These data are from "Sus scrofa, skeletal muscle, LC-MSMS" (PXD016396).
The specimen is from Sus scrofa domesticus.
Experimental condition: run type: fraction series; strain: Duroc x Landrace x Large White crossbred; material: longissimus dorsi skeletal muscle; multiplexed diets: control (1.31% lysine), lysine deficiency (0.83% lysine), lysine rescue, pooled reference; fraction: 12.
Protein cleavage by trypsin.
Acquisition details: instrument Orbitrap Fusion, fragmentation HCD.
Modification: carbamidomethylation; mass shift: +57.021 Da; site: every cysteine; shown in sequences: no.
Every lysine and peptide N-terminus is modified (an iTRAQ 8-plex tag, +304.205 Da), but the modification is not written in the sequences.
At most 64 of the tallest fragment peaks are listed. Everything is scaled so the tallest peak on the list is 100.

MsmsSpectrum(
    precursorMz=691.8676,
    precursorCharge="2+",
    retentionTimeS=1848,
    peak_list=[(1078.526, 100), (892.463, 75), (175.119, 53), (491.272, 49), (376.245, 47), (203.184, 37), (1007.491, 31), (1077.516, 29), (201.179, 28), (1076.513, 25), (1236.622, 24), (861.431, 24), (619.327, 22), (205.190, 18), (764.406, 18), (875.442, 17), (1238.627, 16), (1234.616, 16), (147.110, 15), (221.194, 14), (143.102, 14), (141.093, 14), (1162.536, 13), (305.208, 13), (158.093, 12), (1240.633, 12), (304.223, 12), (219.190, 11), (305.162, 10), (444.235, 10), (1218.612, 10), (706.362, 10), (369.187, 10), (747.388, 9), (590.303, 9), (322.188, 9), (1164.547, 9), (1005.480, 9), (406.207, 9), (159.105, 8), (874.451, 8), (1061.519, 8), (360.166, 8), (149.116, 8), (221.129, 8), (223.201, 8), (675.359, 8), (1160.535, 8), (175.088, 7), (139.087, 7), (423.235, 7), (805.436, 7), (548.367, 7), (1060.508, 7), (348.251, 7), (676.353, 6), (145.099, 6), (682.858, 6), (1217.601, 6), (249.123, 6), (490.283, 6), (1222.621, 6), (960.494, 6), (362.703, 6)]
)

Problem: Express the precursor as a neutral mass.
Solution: The expression (m/z − 1.00728) × 2 evaluates to 1381.721 Da.

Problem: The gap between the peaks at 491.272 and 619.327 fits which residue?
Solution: A difference of 128.055 is observed; it matches glutamine (Q), residue mass 128.059.

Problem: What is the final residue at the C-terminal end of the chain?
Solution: Arginine, written R.

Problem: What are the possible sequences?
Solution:
  ADQAGNVTFR 0.98

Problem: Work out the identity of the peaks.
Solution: 158.093 -> y1-NH3, 175.119 -> y1, 221.129 -> internal-TF-CO, 249.123 -> internal-TF, 305.162 -> y2-NH3, 322.188 -> y2, 348.251 -> a1, 376.245 -> b1, 406.207 -> y3-NH3, 423.235 -> y3, 491.272 -> b2, 619.327 -> b3, 675.359 -> y6-H2O, 676.353 -> y6-NH3, 682.858 -> p-H2O^2, 747.388 -> b5, 764.406 -> y7, 861.431 -> b6, 874.451 -> y8-H2O, 875.442 -> y8-NH3, 892.463 -> y8, 960.494 -> b7, 1007.491 -> y9

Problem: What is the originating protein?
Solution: Succinyl-CoA:3-ketoacid coenzyme A transferase 1, mitochondrial (OXCT1, Q29551), residues 215 to 224; the same sequence is also encoded elsewhere (other genes: 16).

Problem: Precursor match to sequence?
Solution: Computed m/z 691.8701, giving -3.6 ppm error.